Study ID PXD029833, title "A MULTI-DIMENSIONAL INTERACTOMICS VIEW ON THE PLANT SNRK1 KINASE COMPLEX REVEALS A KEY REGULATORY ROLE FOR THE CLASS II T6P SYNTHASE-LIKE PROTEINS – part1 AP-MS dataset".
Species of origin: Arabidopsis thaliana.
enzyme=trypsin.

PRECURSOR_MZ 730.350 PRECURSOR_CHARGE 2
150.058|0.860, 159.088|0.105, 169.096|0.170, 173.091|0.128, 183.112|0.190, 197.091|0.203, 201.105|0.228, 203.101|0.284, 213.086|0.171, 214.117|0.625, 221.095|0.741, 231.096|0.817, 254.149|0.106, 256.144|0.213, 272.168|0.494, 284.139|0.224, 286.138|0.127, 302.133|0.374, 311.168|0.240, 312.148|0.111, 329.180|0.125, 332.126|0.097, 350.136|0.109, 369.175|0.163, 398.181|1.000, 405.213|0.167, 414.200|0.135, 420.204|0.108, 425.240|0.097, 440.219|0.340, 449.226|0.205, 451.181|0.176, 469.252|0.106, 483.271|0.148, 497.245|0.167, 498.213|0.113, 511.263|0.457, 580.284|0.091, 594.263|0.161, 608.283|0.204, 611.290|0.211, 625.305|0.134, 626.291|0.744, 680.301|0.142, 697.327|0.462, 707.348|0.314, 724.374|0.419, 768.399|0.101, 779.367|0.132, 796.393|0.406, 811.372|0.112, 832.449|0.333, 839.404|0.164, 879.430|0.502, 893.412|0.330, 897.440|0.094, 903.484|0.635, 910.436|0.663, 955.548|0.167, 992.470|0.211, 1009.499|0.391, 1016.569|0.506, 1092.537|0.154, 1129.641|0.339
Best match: VNPWNIDAVTEAM, firm, 99%
Modified residues: none | Elemental formula: C64H98N16O21S | Monoisotopic mass: 1458.6813 Da | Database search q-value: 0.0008 | Protein's organism: Arabidopsis thaliana | Measured neutral mass: 1458.685 Da | Peptide ends: one end was not made by the enzyme | Stretches of unproven order: V1-N2
Explained peaks: y1 at 150.06 | y2 at 221.10 | y3 at 350.14 | y4 at 451.18 | b2 at 214.12 | b3 at 311.17 | b4 at 497.25 | b5 at 611.29 | b6 at 724.37 | b7 at 839.40 | b8 at 910.44 | b9 at 1009.50 | y3-H2O at 332.13 | b2-NH3 at 197.09 | b5-NH3 at 594.26 | b6-NH3 at 707.35 | b8-NH3 at 893.41 | b9-NH3 at 992.47 | b10-H2O at 1092.54 | a4 at 469.25 | int(DAV) at 286.14 | int(TEA) at 302.13 | int(NPW) at 398.18 | int(PWNI) at 511.26 | int(PWNID) at 626.29 | int(PWNIDA) at 697.33 | Imm-W at 159.09